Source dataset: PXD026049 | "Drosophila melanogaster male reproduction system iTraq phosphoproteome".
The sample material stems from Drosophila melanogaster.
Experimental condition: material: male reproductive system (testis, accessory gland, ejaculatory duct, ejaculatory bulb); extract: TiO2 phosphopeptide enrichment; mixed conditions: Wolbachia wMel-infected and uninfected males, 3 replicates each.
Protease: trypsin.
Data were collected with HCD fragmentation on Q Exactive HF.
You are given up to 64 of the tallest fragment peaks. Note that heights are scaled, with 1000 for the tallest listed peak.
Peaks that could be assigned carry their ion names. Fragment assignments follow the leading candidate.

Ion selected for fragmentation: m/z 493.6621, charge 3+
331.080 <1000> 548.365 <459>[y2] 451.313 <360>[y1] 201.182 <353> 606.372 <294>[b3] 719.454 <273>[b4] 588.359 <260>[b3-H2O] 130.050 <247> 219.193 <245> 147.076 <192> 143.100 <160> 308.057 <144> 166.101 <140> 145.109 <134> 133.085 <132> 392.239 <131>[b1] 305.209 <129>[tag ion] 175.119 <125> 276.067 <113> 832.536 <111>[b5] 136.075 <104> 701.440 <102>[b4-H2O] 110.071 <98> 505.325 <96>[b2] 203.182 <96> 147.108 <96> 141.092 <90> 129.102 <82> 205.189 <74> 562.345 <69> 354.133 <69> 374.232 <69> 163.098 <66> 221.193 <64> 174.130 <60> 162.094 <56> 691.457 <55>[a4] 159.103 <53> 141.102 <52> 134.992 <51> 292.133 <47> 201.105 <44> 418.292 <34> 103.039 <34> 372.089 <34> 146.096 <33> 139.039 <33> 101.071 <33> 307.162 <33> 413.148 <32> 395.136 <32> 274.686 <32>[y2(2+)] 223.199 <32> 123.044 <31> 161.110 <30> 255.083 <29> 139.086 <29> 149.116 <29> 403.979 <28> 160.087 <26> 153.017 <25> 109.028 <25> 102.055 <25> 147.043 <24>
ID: (+304.21)-SLTLLVPK(+304.21)
Confidence in the match: low
Competing matches: (+304.21)-SITLLVPK(+304.21) (low)
Leucine and isoleucine cannot be told apart here.